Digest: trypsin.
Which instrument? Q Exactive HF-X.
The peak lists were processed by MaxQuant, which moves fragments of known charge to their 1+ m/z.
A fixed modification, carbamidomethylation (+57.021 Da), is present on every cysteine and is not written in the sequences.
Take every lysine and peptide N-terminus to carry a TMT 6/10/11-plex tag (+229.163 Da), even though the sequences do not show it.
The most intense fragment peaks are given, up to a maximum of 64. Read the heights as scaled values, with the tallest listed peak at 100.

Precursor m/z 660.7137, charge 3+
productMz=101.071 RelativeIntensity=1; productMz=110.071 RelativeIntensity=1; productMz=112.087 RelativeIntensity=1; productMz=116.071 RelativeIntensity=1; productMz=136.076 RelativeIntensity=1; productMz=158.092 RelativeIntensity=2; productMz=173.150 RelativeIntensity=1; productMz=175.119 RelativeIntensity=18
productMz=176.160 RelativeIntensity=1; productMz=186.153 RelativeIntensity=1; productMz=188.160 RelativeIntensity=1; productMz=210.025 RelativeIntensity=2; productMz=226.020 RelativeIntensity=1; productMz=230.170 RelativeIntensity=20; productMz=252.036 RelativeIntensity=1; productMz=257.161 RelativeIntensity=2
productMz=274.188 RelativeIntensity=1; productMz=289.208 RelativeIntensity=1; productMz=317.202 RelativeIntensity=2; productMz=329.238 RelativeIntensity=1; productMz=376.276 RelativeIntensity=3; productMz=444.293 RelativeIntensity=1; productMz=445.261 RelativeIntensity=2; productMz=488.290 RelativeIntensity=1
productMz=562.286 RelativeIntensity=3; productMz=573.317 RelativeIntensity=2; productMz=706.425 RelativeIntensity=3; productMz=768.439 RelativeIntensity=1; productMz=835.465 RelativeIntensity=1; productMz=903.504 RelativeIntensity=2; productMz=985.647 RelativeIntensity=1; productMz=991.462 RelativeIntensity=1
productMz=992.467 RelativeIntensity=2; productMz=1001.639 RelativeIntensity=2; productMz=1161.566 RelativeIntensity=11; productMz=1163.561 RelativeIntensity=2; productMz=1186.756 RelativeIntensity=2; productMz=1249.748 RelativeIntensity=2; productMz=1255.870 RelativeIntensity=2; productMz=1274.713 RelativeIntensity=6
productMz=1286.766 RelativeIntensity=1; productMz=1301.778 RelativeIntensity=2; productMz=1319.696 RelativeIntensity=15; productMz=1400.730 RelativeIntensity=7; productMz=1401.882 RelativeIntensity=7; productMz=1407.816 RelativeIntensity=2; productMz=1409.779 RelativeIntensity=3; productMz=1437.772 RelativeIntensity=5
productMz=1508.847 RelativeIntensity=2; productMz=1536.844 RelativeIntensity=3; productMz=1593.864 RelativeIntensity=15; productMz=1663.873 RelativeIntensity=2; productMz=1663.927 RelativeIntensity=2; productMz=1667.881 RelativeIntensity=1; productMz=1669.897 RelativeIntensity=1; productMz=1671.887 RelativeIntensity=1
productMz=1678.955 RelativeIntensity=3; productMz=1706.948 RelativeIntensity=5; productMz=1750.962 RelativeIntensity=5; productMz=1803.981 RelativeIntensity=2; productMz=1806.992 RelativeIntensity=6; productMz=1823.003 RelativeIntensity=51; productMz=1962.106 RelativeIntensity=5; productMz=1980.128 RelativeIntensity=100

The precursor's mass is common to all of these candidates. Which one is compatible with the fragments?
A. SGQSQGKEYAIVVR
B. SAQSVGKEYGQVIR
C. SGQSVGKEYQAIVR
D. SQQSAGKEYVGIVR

D, that is, SQQSAGKEYVGIVR.

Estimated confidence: 99%
Assigned peaks: imm(Q) (101.071), imm(R-NH3) (112.087), imm(Y) (136.076), y1-NH3 (158.092), y1 (175.119), whole tag (230.170), y2-NH3 (257.161), y2 (274.188), a1 (289.208), b1 (317.202), y4 (444.293), b2 (445.261), b3 (573.317), y6 (706.425), y12²⁺ (768.439), y7 (835.465), b13²⁺ (903.504), y9 (1249.748), b8 (1274.713), y11 (1407.816), a9 (1409.779), b9 (1437.772), a10 (1508.847), b10 (1536.844), b11 (1593.864), y13 (1663.927), a12 (1678.955), b12 (1706.948), precursor (1980.128)